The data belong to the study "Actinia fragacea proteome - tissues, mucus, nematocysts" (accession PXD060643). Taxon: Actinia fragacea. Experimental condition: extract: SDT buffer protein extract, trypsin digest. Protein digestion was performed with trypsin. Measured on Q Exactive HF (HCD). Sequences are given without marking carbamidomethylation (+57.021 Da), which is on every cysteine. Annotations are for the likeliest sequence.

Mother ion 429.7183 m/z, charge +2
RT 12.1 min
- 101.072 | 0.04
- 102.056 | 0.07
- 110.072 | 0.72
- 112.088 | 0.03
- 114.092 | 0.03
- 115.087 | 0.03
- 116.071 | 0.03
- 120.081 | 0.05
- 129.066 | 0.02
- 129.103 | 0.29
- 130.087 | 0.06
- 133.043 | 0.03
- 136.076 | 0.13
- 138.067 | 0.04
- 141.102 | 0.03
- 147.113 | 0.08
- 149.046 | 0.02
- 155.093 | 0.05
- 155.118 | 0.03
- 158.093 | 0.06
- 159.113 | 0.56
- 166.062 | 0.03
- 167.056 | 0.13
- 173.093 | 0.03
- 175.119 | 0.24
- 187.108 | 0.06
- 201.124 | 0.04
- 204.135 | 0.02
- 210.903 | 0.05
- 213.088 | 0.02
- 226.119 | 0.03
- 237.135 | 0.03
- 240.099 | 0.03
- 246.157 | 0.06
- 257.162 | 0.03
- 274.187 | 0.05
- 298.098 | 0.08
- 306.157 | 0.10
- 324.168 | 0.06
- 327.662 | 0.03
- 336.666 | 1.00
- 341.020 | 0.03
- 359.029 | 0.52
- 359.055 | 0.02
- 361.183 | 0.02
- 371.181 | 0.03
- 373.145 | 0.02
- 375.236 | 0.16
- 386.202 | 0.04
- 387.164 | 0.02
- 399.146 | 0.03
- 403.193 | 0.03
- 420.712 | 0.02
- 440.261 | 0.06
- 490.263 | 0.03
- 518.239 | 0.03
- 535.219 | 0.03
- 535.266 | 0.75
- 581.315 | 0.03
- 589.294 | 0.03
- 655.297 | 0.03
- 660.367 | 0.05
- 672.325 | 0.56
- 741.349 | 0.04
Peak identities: 175.12 (y(1)); 274.19 (y(2)); 375.24 (y(3)); 535.27 (y(4)); 672.33 (y(5)); 336.67 (y(5)²⁺); 386.20 (y(6)²⁺); 187.11 (b(2)); 324.17 (b(3)); 158.09 (y(1)-NH3); 257.16 (y(2)-NH3); 518.24 (y(4)-NH3); 655.30 (y(5)-NH3); 327.66 (y(5)-H2O²⁺); 306.16 (b(3)-H2O); 159.11 (a(2)); 420.71 (precursor-H2O²⁺); 201.12 (TV internal); 237.14 (VH internal); 298.10 (HC internal); 399.15 (HCT internal); 110.07 (H immonium); 112.09 (R-NH3 immonium); 133.04 (C(cam) immonium)
Call: SVHCTVR
Estimated probability: 99%
Chemical formula: C34H59N13O11S
Calculated monoisotopic mass: 857.4178 Da
Precursor error: +5.0 ppm
Backbone bonds with an ion: 6 of 6
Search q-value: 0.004
Termini: one end was not made by the enzyme